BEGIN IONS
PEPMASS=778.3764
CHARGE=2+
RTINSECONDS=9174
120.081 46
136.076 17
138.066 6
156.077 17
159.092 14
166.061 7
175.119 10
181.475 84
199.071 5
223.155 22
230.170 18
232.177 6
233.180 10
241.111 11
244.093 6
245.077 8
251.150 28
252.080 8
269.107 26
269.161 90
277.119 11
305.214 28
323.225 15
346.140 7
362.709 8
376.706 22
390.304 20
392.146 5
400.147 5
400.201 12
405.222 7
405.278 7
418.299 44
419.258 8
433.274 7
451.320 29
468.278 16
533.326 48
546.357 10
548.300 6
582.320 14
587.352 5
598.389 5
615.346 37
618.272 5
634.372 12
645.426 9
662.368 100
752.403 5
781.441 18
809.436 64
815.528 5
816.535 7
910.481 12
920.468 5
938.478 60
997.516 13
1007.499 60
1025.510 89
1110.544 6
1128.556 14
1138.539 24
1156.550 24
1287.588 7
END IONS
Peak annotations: [(120.08, "immonium F"), (241.11, "internal-MH-CO"), (245.08, "internal-DE"), (251.15, "y2-H2O"), (269.11, "internal-MH"), (269.16, "y2"), (277.12, "internal-EF"), (305.21, "whole tag"), (390.30, "a1"), (392.15, "internal-DEF"), (400.15, "internal-MMH"), (400.20, "y3"), (418.30, "b1"), (533.33, "b2"), (618.27, "y5"), (634.37, "a3"), (662.37, "b3"), (781.44, "a4"), (809.44, "b4"), (910.48, "a5"), (920.47, "b5-H2O"), (938.48, "b5"), (997.52, "a6"), (1007.50, "b6-H2O"), (1025.51, "b6"), (1128.56, "a7"), (1138.54, "b7-H2O"), (1156.55, "b7"), (1287.59, "b8")]
Peptide: [+304.2071]-IDEFESMMHL [99%]
PTMs: a TMTpro tag on the N-terminus | Elemental formula: C62[13C]7H107N13[15N]2O21S2 | Theoretical neutral mass: 1554.7383 Da | Precursor error: -0.0 ppm | Observed mass: 1554.738 Da

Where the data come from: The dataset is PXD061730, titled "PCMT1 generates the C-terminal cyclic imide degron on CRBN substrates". Organisms in this study: Homo sapiens and Mus musculus. Sample conditions: run type: fraction series; material: hippocampus; tmt channels: wild type and Crbn knockout mice (4 each); fraction: 7. The digesting enzyme was trypsin. Acquired on Orbitrap Eclipse with HCD.